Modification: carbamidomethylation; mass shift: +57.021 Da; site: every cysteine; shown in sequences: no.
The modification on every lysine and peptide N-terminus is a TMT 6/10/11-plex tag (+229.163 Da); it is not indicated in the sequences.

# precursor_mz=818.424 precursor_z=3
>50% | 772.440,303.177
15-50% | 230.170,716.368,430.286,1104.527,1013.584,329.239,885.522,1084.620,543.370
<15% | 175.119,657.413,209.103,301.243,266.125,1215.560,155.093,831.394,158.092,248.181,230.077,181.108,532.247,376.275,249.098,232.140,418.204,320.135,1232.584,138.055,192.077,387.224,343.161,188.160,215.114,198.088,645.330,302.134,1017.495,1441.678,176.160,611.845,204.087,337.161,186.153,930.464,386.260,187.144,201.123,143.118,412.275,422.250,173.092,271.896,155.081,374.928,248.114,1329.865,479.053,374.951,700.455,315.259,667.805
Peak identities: 158.092 -> y1-NH3; 175.119 -> y1; 181.108 -> AH-CO internal; 209.103 -> AH internal; 215.114 -> y2-NH3; 230.077 -> ND internal; 230.170 -> tag ion; 232.140 -> y2; 266.125 -> HQ internal; 301.243 -> a1; 302.134 -> SVD internal; 303.177 -> y3; 329.239 -> b1; 337.161 -> QAH internal; 343.161 -> IND internal; 412.275 -> b2-H2O; 418.204 -> y4; 430.286 -> b2; 532.247 -> y5; 543.370 -> b3; 645.330 -> y6; 657.413 -> b4; 716.368 -> y7; 772.440 -> b5; 831.394 -> y8; 885.522 -> b6; 930.464 -> y9; 1013.584 -> b7; 1017.495 -> y10; 1084.620 -> b8; 1104.527 -> y11; 1215.560 -> y12-NH3; 1232.584 -> y12
Putative peptide: VTINDIQAHQSSVDALNDAGR (99%)
Chemical formula: C99[13C]4H170N31[15N]O37 | Theoretical neutral mass: 2452.2509 Da | Explained intensity: 84% | Precursor neutral mass: 2452.250 Da | Order not fixed by the main ion series: none

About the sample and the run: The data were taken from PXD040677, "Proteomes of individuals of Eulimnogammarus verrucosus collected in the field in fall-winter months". Recorded for this sample: organism: Eulimnogammarus verrucosus; material: whole body; setting: lake littoral, field collected. The sample was digested using trypsin. Acquisition instrument: Q Exactive HF. Processing: isotope clusters collapsed and converted to charge 1; other peaks left as measured.